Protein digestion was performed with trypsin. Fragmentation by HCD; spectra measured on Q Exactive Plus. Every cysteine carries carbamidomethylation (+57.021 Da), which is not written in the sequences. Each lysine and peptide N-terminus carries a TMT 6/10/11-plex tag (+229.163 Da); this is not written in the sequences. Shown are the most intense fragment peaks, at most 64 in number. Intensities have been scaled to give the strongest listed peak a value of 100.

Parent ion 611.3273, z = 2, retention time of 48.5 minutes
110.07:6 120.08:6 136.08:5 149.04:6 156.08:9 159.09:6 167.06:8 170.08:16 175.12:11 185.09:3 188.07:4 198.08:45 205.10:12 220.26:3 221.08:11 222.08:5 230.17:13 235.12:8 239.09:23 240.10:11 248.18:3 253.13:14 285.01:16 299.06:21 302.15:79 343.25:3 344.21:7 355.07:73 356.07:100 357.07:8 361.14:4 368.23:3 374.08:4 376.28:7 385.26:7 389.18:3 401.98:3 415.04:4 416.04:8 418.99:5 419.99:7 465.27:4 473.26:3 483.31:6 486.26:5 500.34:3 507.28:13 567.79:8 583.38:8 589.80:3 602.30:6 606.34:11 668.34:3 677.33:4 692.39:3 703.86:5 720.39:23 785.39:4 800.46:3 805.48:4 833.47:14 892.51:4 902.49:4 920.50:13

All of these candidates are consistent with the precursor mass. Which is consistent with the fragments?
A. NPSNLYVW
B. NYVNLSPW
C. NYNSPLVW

Best fit: B
Matching b and y ions: 2 for A, 9 for B and 3 for C.

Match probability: 0.99
Fragment assignments: 205.10 is y1, 302.15 is y2, 389.18 is y3, 344.21 is b1, 507.28 is b2, 606.34 is b3, 720.39 is b4, 833.47 is b5, 920.50 is b6, 902.49 is b6-H2O, 692.39 is a4, 805.48 is a5, 892.51 is a6, 136.08 is immonium Y, 159.09 is immonium W, 230.17 is cleaved tag